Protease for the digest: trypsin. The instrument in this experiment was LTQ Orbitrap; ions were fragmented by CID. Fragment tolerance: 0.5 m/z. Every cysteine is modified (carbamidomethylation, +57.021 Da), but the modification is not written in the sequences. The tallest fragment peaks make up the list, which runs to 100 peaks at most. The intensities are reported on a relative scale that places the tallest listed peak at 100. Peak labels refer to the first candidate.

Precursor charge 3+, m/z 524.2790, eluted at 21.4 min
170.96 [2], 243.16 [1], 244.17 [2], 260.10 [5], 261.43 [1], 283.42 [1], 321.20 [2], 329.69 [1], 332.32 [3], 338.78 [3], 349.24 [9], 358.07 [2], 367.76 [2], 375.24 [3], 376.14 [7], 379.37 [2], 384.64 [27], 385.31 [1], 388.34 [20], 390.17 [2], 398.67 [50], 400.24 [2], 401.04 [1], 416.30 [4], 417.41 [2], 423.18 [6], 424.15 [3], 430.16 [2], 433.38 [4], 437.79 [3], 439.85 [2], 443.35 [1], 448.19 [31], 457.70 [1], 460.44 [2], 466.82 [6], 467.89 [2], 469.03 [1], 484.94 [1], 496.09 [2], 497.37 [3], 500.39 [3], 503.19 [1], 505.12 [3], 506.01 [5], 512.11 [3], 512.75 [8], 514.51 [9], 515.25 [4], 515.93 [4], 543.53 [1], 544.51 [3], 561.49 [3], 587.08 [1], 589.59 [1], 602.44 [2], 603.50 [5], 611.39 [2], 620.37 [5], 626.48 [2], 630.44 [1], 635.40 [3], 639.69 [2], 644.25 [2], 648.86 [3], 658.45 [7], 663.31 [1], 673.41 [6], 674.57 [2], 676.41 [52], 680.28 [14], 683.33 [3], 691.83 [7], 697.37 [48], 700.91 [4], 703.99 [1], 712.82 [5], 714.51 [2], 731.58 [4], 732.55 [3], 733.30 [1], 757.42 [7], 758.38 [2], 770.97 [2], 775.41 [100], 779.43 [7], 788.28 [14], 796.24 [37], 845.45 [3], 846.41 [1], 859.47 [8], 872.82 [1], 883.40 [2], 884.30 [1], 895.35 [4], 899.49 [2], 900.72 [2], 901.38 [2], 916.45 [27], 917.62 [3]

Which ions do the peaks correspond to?
y3 332.32
y4 433.38
y6 676.41
y7 775.41
y7++ 388.34
y8++ 437.79
y13++ 700.91
b7 697.37
b7++ 349.24
b8 796.24
b8++ 398.67
b9++ 448.19
b7-NH3 680.28

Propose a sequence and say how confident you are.
VAINANNVVDQTGQK [99%]